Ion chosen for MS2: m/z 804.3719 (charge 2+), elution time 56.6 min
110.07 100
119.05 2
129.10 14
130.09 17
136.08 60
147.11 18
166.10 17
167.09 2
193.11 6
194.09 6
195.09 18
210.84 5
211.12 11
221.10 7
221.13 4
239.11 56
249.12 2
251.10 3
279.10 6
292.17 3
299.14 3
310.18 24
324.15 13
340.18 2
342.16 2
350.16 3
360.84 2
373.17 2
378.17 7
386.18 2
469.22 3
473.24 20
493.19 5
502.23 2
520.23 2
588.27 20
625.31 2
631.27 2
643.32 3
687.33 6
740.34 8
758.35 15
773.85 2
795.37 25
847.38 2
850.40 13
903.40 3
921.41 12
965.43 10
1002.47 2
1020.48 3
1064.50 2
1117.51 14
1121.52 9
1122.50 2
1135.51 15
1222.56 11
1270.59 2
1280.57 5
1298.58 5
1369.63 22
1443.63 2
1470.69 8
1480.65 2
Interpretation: HTFTGVDYVDYYK
Probability: 99%
Modified residues: none; Elemental formula: C76H102N16O23; Precursor mass error: -0.7 ppm; Intensity explained: 86%; Bond coverage: 12 of 12; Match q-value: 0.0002; From protein: Coenzyme F420:L-glutamate ligase-like domain-containing protein (CD630_19530, Q187R2); Location: 154-166; Protein's organism: Clostridioides difficile; Measured neutral mass: 1606.729 Da
Peak identities:
110.07 100 immonium H
119.05 2 unknown
129.10 14 y1-H2O
130.09 17 y1-NH3
136.08 60 immonium Y
147.11 18 y1
166.10 17 unknown
167.09 2 unknown
193.11 6 unknown
194.09 6 unknown
195.09 18 unknown
210.84 5 unknown
211.12 11 a2
221.10 7 b2-H2O
221.13 4 internal-TF-CO
239.11 56 b2
249.12 2 internal-TF
251.10 3 internal-DY-CO
279.10 6 internal-DY
292.17 3 y2-H2O
299.14 3 unknown
310.18 24 y2
324.15 13 unknown
340.18 2 unknown
342.16 2 unknown
350.16 3 unknown
360.84 2 unknown
373.17 2 internal-TGVD
378.17 7 internal-VDY
386.18 2 b3
469.22 3 b4-H2O
473.24 20 y3
493.19 5 internal-DYVD
502.23 2 unknown
520.23 2 unknown
588.27 20 y4
625.31 2 b6-H2O
631.27 2 unknown
643.32 3 b6
687.33 6 y5
740.34 8 b7-H2O
758.35 15 b7
773.85 2 unknown
795.37 25 p-H2O^2
847.38 2 unknown
850.40 13 y6
903.40 3 b8-H2O
921.41 12 b8
965.43 10 y7
1002.47 2 b9-H2O
1020.48 3 b9
1064.50 2 y8
1117.51 14 b10-H2O
1121.52 9 y9
1122.50 2 unknown
1135.51 15 b10
1222.56 11 y10
1270.59 2 unknown
1280.57 5 b11-H2O
1298.58 5 b11
1369.63 22 y11
1443.63 2 b12-H2O
1470.69 8 y12
1480.65 2 unknown

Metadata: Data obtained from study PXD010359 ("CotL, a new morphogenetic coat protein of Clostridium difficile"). Organism of origin: Clostridioides difficile 630. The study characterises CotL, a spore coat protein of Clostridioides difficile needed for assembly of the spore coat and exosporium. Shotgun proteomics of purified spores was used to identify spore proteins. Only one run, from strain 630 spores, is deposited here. Conditions of this sample: strain: 630; material: spores; extract: total spore proteins, urea 8 M. Proteins were digested with trypsin. Peptides were fragmented with HCD and the spectra were recorded on Q Exactive HF.